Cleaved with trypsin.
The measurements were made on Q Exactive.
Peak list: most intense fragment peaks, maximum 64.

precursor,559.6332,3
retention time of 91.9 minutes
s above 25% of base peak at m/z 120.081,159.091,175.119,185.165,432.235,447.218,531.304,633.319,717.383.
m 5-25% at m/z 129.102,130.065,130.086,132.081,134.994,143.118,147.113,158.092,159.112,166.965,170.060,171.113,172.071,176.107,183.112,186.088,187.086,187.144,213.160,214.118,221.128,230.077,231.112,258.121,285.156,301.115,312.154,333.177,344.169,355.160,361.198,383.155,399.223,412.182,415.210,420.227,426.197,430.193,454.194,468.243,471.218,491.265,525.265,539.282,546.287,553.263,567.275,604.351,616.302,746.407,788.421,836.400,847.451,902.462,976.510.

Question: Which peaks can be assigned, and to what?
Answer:
* 147.113 = y1 +K
* 333.177 = y3 +GE
* 447.218 = y4 +N
* 546.287 = y5 +V
* 633.319 = y6 +S
* 746.407 = y7 +I
* 847.451 = y8 +T
* 171.113 = b2 +IG
* 399.223 = b4 +LD
* 129.102 = y1-H2O
* 130.086 = y1-NH3
* 430.193 = y4-NH3
* 976.510 = y9-H2O
* 567.275 = b6-NH3
* 143.118 = a2
* 285.156 = internal NAV
* 301.115 = internal DNA
* 120.081 = imm. F

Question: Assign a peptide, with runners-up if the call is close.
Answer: IGLDNAVFTISVNGEK
Chance of being right: 0.99